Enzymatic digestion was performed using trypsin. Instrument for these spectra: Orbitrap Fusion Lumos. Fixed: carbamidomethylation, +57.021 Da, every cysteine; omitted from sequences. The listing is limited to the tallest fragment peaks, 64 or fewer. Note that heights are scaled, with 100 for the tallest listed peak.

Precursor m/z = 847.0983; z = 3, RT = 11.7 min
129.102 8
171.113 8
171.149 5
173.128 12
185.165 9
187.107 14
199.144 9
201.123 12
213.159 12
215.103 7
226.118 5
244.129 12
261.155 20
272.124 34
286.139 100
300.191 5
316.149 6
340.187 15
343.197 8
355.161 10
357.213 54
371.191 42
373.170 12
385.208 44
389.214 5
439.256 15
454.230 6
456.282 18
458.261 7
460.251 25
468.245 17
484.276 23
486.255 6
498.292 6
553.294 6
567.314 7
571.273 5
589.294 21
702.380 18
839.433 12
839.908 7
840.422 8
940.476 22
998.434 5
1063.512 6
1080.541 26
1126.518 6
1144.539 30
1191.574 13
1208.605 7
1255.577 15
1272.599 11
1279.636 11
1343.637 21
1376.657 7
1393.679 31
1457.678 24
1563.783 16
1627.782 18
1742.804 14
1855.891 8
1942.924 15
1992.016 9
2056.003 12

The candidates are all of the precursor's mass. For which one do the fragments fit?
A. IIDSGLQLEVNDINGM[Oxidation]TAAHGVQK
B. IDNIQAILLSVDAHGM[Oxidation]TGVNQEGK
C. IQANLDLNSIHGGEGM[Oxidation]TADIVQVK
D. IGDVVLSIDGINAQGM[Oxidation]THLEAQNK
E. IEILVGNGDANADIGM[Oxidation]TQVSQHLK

Choice D (IGDVVLSIDGINAQGM[Oxidation]THLEAQNK).

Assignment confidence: 0.99
Assignments:
y1-H2O 129.102
b2 171.113
internal-VV-CO 171.149
internal-LS-CO 173.128
internal-VL-CO 185.165
internal-DV-CO 187.107
internal-VV 199.144
internal-LS 201.123
internal-VL 213.159
internal-DV 215.103
y2-NH3 244.129
y2 261.155
internal-GDV 272.124
b3 286.139
internal-VLS 300.191
internal-SID 316.149
a4 357.213
internal-GDVV 371.191
internal-SIDG 373.170
b4 385.208
y3 389.214
a5 456.282
y4 460.251
b5 484.276
y5 589.294
y6 702.380
y7 839.433
y8 940.476
y10-CH4SO 1080.541
y10 1144.539
y11-CH4SO 1208.605
y11-NH3 1255.577
y11 1272.599
y12-CH4SO 1279.636
y12 1343.637
y13-CH4SO 1393.679
y13 1457.678
y15-CH4SO 1563.783
y15 1627.782
y16 1742.804
y17 1855.891
y18 1942.924
y19-CH4SO 1992.016
y19 2056.003